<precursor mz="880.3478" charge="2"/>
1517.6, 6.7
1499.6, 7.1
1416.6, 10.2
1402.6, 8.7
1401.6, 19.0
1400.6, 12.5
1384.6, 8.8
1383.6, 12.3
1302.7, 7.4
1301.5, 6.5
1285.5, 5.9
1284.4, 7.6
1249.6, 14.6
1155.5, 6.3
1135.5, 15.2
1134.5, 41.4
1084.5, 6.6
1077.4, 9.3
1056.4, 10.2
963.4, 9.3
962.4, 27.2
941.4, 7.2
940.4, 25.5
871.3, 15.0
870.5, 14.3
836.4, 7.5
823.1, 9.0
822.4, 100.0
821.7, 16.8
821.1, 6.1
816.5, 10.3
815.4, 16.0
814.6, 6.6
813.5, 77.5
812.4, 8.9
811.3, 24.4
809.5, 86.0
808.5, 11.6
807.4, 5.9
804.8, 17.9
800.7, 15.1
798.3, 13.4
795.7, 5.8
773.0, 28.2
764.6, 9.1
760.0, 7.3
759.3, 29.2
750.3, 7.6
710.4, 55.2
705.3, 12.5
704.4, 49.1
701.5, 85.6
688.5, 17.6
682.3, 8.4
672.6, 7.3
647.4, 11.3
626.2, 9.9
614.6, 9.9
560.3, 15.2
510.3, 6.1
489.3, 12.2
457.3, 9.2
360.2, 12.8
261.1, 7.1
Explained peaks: 261.1 -> y2, 360.2 -> y3, 489.3 -> y4, 560.3 -> y5, 626.2 -> b5, 647.4 -> y6, 701.5 -> b14-H3PO4 2+, 704.4 -> y7, 705.3 -> y7 isotope, 710.4 -> y14-H3PO4 2+, 759.3 -> y14 2+, 798.3 -> b7, 815.4 -> y8-H2O, 816.5 -> y8-H2O isotope, 871.3 -> p-H2O 2+, 962.4 -> y9, 963.4 -> y9 isotope, 1056.4 -> b9, 1077.4 -> y10, 1134.5 -> y11, 1135.5 -> y11 isotope, 1249.6 -> y12, 1400.6 -> b13, 1401.6 -> b14-H3PO4, 1402.6 -> b14-H3PO4 isotope, 1416.6 -> y13, 1517.6 -> y14
What it could be:
1) LETS[Phospho]DGDEEGSAEVNK (likely, 65%)
2) LET[Phospho]SDGDEEGSAEVNK (unlikely, 35%)
Too few site-determining ions to place the modification firmly.
Protein: Transient receptor potential cation channel subfamily V member 2 (Trpv2, Q9WTR1)
Protein positions: 12-27
Organism: Mus musculus
Measured neutral mass: 1758.681 Da

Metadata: Origin (species): Mus musculus. Sample details: strain: JAWS II; extract: TiO2 phosphopeptide enrichment. Run on LTQ Orbitrap Elite. The fragment scans are low resolution (about ±0.5 m/z).